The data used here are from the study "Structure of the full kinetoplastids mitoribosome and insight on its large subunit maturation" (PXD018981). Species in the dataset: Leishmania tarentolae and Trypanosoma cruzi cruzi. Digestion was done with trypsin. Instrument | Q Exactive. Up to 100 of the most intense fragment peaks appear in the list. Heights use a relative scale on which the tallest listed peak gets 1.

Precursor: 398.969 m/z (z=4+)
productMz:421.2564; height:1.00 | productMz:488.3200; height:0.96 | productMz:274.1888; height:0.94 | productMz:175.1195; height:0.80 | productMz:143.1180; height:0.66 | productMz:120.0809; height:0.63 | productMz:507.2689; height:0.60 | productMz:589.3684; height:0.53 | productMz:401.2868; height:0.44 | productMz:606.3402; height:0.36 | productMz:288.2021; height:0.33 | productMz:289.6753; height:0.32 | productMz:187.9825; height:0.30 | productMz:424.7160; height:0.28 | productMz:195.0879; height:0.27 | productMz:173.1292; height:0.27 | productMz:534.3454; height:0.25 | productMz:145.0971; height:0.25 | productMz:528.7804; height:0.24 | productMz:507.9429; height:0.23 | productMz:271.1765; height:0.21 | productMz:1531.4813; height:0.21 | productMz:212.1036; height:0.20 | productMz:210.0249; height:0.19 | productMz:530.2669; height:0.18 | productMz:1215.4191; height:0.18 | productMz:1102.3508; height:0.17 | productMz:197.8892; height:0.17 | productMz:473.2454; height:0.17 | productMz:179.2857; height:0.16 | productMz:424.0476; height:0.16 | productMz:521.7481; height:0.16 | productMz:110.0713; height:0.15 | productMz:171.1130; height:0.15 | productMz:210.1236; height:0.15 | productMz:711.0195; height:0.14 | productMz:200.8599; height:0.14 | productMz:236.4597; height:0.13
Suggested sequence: ATERFKDPNLFVR (near certain)
Intensity explained: 39% | Cleavages seen: 7 of 12 | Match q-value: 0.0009 | Protein: Uncharacterized protein (C3747_37g43, A0A2V2X1D8) | Position in protein: 158-170 | Protein's organism: Trypanosoma cruzi | Measured neutral mass: 1591.847 Da | Residues whose order the peaks leave open: T2-D7
Assignments:
  120.0809 immonium F
  145.0971 a2
  175.1195 y1
  274.1888 y2
  421.2564 y3
  424.7160 b7(2+)
  473.2454 b8(2+)
  507.9429 y12(3+)
  521.7481 b9-NH3(2+)
  530.2669 b9(2+)
  534.3454 y4
Further peaks fit a co-eluting peptide: GIGHAAVTSILR/3 at m/z 398.90, with b2 171.1130, y2 288.2021, y3 401.2868, y4 488.3200, b6 507.2689, y5 589.3684, b7 606.3402